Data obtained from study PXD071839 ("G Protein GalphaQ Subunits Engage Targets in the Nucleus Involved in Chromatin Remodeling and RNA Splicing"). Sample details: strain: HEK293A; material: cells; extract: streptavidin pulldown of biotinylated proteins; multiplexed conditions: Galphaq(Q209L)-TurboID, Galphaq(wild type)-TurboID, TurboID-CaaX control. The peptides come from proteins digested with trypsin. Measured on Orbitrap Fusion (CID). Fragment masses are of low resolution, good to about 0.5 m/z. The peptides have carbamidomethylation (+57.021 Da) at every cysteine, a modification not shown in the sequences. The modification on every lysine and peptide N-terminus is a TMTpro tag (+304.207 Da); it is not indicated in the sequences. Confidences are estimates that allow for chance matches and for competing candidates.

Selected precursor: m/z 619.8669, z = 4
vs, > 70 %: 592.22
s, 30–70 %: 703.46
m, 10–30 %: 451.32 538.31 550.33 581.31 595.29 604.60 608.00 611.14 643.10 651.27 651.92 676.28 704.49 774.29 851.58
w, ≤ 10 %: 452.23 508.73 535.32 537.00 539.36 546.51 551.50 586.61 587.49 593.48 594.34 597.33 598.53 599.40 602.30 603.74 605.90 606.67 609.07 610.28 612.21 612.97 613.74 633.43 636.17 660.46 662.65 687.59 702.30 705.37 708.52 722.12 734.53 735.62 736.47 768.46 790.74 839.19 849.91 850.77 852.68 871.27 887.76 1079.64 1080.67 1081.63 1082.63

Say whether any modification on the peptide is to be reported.
No, there is none to report.

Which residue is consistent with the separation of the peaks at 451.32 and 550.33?
The gap equals 99.01 and corresponds to valine (V), which has a residue mass of 99.07.

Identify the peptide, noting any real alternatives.
- VMPAPPPKENAWVK	confident, 98%

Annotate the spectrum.
592.22: y10³⁺, 703.46: b4, 451.32: y1, 704.49: b4+i, 550.33: y2, 871.27: b11²⁺, 790.74: y8²⁺, 839.19: y9²⁺, 736.47: y3, 535.32: b2, 452.23: y1+i, 551.50: y2+i

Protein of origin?
Eukaryotic translation initiation factor 4B (EIF4B, P23588), residues 473 to 486.

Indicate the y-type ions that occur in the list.
y1, y2, y3, y8, y9 and y10.

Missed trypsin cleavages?
After K8; 1 in total.